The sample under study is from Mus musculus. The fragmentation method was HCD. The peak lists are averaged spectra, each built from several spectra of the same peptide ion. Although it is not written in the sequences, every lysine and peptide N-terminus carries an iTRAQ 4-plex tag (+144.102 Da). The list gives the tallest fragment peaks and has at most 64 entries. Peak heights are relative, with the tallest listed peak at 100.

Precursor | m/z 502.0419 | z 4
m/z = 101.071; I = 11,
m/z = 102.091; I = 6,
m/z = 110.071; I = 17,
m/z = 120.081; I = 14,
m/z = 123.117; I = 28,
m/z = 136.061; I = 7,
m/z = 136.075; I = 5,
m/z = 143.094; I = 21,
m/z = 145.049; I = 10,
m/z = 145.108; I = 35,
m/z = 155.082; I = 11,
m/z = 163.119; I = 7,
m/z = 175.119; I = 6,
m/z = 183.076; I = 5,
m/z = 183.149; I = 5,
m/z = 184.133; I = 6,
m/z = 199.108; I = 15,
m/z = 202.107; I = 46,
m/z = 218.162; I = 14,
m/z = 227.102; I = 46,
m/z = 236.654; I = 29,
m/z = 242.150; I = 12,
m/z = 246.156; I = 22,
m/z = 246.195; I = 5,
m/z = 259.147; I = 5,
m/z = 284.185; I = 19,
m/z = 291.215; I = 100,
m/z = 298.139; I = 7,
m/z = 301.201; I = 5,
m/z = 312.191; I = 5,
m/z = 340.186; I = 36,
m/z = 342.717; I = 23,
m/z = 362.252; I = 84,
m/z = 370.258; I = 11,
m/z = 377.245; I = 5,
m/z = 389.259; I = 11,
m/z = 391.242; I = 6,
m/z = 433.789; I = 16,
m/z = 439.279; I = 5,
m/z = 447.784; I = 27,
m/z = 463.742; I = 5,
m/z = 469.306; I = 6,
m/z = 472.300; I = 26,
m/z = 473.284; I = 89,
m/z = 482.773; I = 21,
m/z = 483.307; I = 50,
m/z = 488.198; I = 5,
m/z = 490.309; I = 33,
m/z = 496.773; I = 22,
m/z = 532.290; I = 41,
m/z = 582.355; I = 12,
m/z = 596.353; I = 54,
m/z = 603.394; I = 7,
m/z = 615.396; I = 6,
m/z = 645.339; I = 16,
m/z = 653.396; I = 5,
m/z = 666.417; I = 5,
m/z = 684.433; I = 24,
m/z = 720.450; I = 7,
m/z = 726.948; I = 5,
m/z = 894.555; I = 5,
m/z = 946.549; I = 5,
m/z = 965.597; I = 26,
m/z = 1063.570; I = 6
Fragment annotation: [(291.215, "y1"), (362.252, "y2"), (490.309, "y3"), (603.394, "y4"), (246.156, "b1"), (496.773, "b6(2+)"), (1063.570, "b7"), (532.290, "b7(2+)"), (645.339, "b9(2+)"), (472.300, "y3-H2O"), (473.284, "y3-NH3"), (684.433, "b4-H3PO4"), (342.717, "b4-H3PO4(2+)"), (391.242, "b5-H3PO4(2+)"), (894.555, "b6-H3PO4"), (447.784, "b6-H3PO4(2+)"), (965.597, "b7-H3PO4"), (483.307, "b7-H3PO4(2+)"), (596.353, "b9-H3PO4(2+)"), (218.162, "a1"), (199.108, "internal PE-CO"), (227.102, "internal PE"), (242.150, "internal IQ"), (298.139, "internal APE"), (340.186, "internal PEL"), (370.258, "internal PK"), (101.071, "Imm-Q"), (145.108, "whole tag")]
Proposed peptide: TPKS[Phospho]PLAPELIQAK (98%)
Elemental formula: C80[13C]9H154N20[15N]3O26P; Bonds covered: 8 of 13; Protein match: PHD finger protein 20-like protein 1 (Phf20l1, Q8CCJ9); Organism: Mus musculus